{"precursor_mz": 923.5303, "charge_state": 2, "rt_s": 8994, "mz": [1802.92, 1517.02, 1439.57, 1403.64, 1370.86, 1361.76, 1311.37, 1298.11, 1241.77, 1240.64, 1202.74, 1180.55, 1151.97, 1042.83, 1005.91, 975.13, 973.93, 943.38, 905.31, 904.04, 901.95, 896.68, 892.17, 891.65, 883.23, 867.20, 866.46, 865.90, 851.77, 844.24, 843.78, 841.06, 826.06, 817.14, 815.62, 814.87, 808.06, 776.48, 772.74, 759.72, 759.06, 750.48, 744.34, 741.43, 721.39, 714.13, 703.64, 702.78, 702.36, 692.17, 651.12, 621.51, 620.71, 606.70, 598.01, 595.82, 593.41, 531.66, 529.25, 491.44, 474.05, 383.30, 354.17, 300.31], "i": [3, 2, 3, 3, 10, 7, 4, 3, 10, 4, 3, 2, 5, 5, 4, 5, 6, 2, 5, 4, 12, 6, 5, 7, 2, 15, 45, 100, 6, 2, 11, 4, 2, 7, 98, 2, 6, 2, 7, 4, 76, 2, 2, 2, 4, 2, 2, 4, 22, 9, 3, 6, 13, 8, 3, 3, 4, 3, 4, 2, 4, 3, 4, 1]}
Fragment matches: 905.31 = y(8), 1240.64 = b(9), 1403.64 = b(10), 1202.74 = y(11), 1517.02 = b(11), 741.43 = b(4), 776.48 = y(7)
Proposed sequence: [TMTpro]-EPLPSLEAVYLITP - strong, 90%
Calculated monoisotopic mass: 1845.0460 Da | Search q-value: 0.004 | Protein match: Syntaxin-binding protein 1 (Stxbp1, O08599) | Protein positions: 66-79 | Organism: Mus musculus | Measured neutral mass: 1845.046 Da

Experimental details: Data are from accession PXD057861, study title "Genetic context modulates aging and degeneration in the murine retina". Sample source (organism): Mus musculus. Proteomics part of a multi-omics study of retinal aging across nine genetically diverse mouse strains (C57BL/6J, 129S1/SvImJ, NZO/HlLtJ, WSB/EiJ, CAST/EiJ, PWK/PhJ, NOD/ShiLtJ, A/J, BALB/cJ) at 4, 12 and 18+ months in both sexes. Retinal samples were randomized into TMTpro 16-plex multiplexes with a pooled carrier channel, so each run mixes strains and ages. Experimental condition: material: retina; mixed conditions: nine mouse strains at 4, 12 and 18 months, both sexes, plus pooled carrier channel. Proteins were cut into peptides with trypsin. The instrument was Orbitrap Eclipse, and the fragmentation method was CID. MS2 resolution: low (0.5 m/z tolerance).